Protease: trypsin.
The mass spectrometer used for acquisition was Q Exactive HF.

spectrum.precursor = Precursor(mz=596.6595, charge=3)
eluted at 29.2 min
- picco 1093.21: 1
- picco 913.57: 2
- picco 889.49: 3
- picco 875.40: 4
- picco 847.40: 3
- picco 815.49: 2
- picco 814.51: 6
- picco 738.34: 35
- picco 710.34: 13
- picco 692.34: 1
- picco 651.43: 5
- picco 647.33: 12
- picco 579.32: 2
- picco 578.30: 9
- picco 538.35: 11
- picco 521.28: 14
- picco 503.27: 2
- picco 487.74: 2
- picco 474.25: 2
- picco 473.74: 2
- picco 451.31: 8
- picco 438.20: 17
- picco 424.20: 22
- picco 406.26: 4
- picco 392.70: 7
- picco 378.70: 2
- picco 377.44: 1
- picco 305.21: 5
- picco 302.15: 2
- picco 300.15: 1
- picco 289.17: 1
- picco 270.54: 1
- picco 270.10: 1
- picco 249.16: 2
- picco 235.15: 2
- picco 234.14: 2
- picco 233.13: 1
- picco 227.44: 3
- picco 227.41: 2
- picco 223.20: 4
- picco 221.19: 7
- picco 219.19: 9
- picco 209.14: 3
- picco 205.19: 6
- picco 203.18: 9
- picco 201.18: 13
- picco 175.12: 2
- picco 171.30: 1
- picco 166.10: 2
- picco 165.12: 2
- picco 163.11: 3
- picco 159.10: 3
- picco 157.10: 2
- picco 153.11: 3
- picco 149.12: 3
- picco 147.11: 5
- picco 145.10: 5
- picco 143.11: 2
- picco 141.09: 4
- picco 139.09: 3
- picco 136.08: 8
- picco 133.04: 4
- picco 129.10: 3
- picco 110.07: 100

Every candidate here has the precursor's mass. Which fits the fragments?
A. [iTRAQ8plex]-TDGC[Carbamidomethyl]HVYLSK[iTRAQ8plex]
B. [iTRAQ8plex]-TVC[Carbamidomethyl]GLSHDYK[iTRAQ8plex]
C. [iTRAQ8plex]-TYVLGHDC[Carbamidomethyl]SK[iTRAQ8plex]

Pick A, [iTRAQ8plex]-TDGC[Carbamidomethyl]HVYLSK[iTRAQ8plex]. Count of matched b and y ions: 12 for A, 2 for B and 3 for C.

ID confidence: fairly high
Peaks accounted for: H immonium at 110.07 | b4+ at 738.34 | b5++ at 438.20 | b2+ at 521.28 | a4+ at 710.34 | y2+ at 538.35 | b3+ at 578.30 | y1+ at 451.31 | Y immonium at 136.08 | y4+ at 814.51 | y3+ at 651.43 | tag ion at 305.21 | C(cam) immonium at 133.04 | b5+ at 875.40 | b1+ at 406.26 | a5+ at 847.40 | b2-H2O+ at 503.27 | b6++ at 487.74 | y5+ at 913.57